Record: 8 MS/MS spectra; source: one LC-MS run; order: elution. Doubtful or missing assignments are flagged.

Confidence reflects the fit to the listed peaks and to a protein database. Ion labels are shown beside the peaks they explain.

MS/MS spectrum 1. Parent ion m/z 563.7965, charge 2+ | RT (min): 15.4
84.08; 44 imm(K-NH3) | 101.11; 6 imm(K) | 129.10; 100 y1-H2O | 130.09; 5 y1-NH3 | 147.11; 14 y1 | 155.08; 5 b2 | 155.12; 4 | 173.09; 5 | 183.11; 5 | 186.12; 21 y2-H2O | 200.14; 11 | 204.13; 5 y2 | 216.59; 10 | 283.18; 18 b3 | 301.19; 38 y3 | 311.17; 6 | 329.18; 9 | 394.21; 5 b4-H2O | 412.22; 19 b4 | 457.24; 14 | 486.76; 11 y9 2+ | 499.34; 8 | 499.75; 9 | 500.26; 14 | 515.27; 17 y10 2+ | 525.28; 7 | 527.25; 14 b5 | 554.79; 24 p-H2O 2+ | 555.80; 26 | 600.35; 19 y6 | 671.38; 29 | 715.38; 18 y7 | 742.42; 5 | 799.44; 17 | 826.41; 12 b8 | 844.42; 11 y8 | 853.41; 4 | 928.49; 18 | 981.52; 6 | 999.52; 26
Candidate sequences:
- PGKEDGNKPGK (90%)
Calculated mass: 1125.5778 Da
Bonds covered: 8 of 10
Apparently also in the isolation window: KAEGAPNQGKK, charge 2, m/z 564.31; its peaks: 200.14 = b2, 329.18 = b3, 457.24 = b5, 671.38 = y6, 742.42 = y7, 799.44 = y8, 853.41 = b9, 928.49 = y9, 981.52 = b10, 999.52 = y10

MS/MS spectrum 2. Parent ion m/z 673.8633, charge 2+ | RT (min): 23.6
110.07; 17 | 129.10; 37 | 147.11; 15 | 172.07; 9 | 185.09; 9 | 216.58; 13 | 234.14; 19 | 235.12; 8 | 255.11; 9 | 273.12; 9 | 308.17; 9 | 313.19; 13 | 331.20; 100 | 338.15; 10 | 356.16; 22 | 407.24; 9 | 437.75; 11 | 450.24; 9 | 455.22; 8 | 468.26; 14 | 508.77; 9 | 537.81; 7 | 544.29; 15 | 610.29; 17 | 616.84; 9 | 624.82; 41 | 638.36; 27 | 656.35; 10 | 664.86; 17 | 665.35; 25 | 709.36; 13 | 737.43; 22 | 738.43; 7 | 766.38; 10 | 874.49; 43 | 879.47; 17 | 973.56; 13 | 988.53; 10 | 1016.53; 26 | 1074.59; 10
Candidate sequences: unassigned

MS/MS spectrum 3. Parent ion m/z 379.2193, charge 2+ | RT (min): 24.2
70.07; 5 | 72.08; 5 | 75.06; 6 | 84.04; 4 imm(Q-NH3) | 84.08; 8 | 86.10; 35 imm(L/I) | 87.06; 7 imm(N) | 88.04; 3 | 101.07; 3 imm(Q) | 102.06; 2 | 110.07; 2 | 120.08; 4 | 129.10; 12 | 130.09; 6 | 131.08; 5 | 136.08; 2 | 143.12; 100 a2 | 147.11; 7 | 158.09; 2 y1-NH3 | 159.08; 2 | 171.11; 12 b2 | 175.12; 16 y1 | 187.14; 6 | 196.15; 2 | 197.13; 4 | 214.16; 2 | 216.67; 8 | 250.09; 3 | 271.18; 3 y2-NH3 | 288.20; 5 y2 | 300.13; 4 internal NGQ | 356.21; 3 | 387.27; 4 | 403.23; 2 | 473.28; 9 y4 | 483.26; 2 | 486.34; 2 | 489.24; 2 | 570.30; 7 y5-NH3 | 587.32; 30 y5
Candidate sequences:
- GINGQLR (65%)
- other (35%)

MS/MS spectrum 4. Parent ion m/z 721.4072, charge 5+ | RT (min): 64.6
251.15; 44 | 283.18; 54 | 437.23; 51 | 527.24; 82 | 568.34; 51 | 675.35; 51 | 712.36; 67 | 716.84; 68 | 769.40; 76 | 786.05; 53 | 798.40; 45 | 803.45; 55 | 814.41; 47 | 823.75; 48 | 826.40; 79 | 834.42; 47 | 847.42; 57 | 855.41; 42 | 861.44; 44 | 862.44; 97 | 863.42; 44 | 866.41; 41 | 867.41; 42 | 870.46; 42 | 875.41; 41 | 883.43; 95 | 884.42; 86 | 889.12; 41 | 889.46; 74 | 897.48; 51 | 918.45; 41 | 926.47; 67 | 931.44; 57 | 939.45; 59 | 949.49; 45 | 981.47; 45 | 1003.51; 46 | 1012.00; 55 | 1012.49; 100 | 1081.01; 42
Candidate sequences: not identified

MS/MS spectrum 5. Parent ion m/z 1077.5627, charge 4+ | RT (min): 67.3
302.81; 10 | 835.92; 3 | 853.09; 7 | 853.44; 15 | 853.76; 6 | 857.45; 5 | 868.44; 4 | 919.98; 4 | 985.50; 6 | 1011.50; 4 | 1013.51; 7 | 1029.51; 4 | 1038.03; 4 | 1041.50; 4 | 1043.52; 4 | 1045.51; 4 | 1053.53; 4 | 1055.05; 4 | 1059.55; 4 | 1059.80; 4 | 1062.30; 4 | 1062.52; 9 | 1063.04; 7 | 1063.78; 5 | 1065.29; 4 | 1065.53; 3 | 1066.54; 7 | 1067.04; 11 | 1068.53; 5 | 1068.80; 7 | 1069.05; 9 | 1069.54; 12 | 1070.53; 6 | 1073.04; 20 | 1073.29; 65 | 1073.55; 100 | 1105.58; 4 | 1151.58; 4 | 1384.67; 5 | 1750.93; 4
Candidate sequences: unidentified

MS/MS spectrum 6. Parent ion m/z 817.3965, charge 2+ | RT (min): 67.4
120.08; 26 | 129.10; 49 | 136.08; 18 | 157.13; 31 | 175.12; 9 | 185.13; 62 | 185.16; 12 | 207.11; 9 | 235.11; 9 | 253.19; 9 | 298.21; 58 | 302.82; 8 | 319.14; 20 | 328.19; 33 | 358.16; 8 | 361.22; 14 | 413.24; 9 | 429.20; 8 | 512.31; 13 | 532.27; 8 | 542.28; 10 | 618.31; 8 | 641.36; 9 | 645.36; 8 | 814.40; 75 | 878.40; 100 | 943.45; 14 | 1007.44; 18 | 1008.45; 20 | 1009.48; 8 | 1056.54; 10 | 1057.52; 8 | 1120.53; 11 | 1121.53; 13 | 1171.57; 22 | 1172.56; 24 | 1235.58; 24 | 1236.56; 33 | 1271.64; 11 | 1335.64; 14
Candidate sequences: none found
Some peaks fit a peptide that may have been co-isolated: AILVDLEPGTM[Oxidation]DSVR, charge 2, m/z 816.42; its peaks: 175.12 = y1, 185.13 = b2, 298.21 = b3, 361.22 = y3, 512.31 = b5, 878.40 = y8, 1007.44 = y9, 1120.53 = y10

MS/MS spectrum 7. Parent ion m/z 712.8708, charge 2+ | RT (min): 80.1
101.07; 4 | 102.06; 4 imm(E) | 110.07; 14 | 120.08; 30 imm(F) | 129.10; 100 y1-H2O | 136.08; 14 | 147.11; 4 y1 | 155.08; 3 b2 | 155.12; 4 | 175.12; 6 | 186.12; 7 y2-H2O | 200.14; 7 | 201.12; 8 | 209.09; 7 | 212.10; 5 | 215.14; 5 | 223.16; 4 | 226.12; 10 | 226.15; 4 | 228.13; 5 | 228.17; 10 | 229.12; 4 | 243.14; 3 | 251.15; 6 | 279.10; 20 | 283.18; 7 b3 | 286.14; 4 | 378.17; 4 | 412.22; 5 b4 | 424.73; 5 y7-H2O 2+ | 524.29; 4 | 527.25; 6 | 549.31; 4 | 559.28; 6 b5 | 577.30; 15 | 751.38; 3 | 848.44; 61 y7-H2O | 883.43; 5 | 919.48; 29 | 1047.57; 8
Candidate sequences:
- GPKEFDRFLMGK (50%)
- other (50%)

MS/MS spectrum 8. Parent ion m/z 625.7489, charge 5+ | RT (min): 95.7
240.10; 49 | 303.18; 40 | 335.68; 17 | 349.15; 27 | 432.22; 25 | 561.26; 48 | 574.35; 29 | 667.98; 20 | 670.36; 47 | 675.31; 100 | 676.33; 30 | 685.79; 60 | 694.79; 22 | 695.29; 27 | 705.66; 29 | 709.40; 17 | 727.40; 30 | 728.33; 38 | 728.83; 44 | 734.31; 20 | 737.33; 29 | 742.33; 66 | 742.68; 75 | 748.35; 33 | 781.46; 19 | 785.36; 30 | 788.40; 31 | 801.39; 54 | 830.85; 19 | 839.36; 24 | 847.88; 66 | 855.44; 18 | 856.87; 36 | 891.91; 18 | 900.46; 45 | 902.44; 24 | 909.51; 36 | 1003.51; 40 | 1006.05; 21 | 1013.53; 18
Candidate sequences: no confident match

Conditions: The analysed material came from Mus musculus. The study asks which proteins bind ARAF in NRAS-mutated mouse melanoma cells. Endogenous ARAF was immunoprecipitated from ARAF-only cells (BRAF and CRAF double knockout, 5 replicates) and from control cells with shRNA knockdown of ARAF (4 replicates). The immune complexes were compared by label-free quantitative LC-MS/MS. Recorded for this sample: strain: NRAS-mutated mouse melanoma cells; material: cultured melanoma cells; medium: HAM F-12 with 10% fetal bovine serum; extract: anti-ARAF immunoprecipitation, on-bead tryptic digest. Proteolytic enzyme: trypsin. Measured on Q Exactive HF-X (HCD).